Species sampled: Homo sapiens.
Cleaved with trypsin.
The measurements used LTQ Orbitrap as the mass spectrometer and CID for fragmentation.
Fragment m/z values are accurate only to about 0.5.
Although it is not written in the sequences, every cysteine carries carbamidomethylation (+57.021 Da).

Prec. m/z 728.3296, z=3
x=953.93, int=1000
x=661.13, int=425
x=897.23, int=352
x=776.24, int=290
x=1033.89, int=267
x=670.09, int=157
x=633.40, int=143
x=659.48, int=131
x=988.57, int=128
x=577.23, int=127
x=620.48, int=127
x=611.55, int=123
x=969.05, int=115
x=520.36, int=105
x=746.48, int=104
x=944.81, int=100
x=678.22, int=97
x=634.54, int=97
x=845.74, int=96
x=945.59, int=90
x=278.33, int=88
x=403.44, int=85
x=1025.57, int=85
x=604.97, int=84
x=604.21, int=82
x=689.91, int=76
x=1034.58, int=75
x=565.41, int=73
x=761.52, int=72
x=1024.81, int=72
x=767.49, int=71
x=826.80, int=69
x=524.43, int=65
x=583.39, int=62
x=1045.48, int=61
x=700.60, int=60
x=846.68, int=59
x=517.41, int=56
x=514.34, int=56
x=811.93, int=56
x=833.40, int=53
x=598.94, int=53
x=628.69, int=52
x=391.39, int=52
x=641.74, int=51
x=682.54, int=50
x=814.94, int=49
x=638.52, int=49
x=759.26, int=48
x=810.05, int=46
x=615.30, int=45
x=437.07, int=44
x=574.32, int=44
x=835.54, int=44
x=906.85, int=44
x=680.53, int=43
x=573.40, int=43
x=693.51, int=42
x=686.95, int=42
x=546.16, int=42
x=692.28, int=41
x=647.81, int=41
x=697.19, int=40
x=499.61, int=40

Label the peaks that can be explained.
278.33: y2 +CV
391.39: y3 +L
633.40: y5 +NQ
746.48: y6 +L
845.74: y7 +V
761.52: b6
520.36: b8++ +DY
577.23: b9++ +L
620.48: b10++ +S
670.09: b11++ +V
776.24: b13++ +VL
897.23: b15++ +NQ
953.93: b16++ +L
1033.89: b17++ +C
611.55: b10-H2O++
661.13: b11-H2O++
944.81: y8 or b16-H2O++
846.68: y7 isotope

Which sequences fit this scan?
RM(ox)PCAEDYLSVVLNQLCV
ID confidence: very high, 98%
Could also be: nothing close